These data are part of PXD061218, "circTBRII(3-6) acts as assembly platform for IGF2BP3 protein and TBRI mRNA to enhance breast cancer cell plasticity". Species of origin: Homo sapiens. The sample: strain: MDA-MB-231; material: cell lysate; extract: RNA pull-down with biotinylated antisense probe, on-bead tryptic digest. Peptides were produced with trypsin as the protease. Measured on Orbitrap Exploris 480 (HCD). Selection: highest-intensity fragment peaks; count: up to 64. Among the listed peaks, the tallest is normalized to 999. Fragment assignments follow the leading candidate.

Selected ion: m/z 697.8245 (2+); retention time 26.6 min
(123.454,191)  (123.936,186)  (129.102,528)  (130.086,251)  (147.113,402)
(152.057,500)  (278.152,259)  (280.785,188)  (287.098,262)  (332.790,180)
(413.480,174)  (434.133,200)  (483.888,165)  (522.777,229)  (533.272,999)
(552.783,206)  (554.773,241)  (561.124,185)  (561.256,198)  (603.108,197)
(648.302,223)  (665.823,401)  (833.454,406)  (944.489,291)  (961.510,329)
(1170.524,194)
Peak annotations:
y1-H2O: 129.102
y1-NH3: 130.086
y1: 147.113
y2: 278.152
b3: 287.098
b4: 434.133
y10-CH4SO²⁺: 522.777
y5: 533.272
y10²⁺: 554.773
prec-CH4SO²⁺: 665.823
y8: 833.454
y9-NH3: 944.489
y9: 961.510
Sequence: DGNM[+15.9949]QTAKPSAMK
Certainty: 99%
PTMs: oxidation on M4 | Calculated monoisotopic mass: 1393.6330 Da | Error: +1.0 ppm | Intensity explained: 63% | Cleavages seen: 6 of 12 | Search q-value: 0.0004 | Measured neutral mass: 1393.634 Da